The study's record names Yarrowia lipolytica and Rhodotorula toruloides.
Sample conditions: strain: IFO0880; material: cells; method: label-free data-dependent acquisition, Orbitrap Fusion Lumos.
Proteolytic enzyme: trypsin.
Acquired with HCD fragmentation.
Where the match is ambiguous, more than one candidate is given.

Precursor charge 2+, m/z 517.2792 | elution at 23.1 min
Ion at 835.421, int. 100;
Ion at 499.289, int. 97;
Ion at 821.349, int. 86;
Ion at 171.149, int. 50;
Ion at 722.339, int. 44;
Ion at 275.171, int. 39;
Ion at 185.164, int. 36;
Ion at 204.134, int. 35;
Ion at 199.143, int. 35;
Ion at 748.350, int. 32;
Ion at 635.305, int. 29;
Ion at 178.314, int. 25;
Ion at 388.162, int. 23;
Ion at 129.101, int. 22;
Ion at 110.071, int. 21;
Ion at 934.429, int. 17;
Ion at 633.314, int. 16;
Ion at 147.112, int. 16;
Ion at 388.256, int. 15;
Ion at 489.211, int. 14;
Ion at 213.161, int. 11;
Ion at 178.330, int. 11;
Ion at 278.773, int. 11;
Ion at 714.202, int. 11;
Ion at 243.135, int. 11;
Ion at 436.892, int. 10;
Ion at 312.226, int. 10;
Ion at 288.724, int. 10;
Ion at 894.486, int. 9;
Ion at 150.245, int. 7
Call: VVLSGETGSGK, probability 99%
Formula: C43H76N12O17; Calculated mass: 1032.5451 Da; Error: -1.2 ppm; Explained intensity: 40%; Neutral mass: 1032.544 Da; Stretches of unproven order: G5-S9
Explained peaks: y1-H2O at 129.101, y1 at 147.112, a2 at 171.149, b2 at 199.143, y2 at 204.134, b3 at 312.226, y7 at 635.305, y8 at 722.339, y9 at 835.421